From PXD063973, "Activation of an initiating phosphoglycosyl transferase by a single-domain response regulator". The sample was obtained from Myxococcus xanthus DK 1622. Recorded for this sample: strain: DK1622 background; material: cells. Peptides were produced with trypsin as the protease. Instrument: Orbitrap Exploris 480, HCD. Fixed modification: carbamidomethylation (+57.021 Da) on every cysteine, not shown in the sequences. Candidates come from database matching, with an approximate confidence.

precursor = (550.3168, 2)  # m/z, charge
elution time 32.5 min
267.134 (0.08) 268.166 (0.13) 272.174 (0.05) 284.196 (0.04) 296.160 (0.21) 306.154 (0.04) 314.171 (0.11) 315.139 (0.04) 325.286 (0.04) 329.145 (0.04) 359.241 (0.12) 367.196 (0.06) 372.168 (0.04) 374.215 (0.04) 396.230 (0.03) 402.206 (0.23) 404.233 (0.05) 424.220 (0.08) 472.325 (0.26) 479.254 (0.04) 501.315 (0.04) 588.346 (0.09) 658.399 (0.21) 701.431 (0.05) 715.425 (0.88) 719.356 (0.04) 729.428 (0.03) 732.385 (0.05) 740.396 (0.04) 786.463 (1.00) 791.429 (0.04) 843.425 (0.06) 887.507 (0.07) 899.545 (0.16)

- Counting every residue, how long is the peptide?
  10 amino acid residues.

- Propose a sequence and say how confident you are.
  1) EAIAGWLLAR | high, 99%

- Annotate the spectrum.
  359.241 y3 | 472.325 y4 | 658.399 y5 | 715.425 y6 | 786.463 y7 | 899.545 y8 | 314.171 b3 | 296.160 b3-H2O | 367.196 b4-H2O | 424.220 b5-H2O

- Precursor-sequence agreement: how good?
  Since the calculated m/z is 550.3166, the error works out to +0.4 ppm.

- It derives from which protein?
  exoribonuclease II (MXAN_0024, Q1DGB6), residues 385 to 394.

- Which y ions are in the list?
  y3, y4, y5, y6, y7 and y8.